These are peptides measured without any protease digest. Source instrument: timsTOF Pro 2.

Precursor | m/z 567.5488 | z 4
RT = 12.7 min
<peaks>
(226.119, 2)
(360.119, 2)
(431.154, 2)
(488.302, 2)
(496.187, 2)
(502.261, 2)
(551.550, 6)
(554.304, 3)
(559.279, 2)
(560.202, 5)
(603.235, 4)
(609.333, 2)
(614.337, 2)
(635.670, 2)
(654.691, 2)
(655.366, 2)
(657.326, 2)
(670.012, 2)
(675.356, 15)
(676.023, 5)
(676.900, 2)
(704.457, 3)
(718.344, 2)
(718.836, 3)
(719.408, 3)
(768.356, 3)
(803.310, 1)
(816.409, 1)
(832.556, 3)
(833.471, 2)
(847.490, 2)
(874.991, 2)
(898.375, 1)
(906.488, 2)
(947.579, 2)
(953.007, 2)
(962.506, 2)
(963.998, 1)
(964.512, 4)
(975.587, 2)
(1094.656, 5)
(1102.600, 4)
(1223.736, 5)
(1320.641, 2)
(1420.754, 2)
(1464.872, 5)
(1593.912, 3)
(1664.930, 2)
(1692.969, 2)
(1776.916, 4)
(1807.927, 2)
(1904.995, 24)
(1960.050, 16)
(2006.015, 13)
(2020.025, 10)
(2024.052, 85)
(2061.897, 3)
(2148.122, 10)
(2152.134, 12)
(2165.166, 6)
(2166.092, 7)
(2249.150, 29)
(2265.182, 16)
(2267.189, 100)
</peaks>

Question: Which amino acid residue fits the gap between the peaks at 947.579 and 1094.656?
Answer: With a residue mass of 147.068, phenylalanine (F) matches the gap of 147.077.

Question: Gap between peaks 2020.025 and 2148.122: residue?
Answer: Delta = 128.097; match: lysine (K) (residue mass 128.095).

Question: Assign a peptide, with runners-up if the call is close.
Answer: DKPDM(ox)AEIEKFDKSKLKKT
Conf.: 99%

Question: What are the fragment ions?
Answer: [(226.119, "b2-H2O+"), (360.119, "internal-PDM(ox)"), (431.154, "internal-PDM(ox)A"), (551.550, "parent-CH4SO++++"), (560.202, "internal-PDM(ox)AE"), (603.235, "b5+"), (675.356, "y17+++"), (704.457, "y6+"), (803.310, "b7+"), (832.556, "y7+"), (898.375, "b8-H2O+"), (906.488, "y15++"), (947.579, "y8+"), (963.998, "y16++"), (1094.656, "y9+"), (1464.872, "y12+"), (1593.912, "y13+"), (1664.930, "y14+"), (1960.050, "y17-CH4SO+"), (2006.015, "y17-H2O+"), (2020.025, "b17+"), (2024.052, "y17+"), (2148.122, "b18+"), (2152.134, "y18+"), (2267.189, "parent+")]

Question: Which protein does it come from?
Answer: Thymosin beta-4 (Tmsb4x, P62329), residues 3 to 21.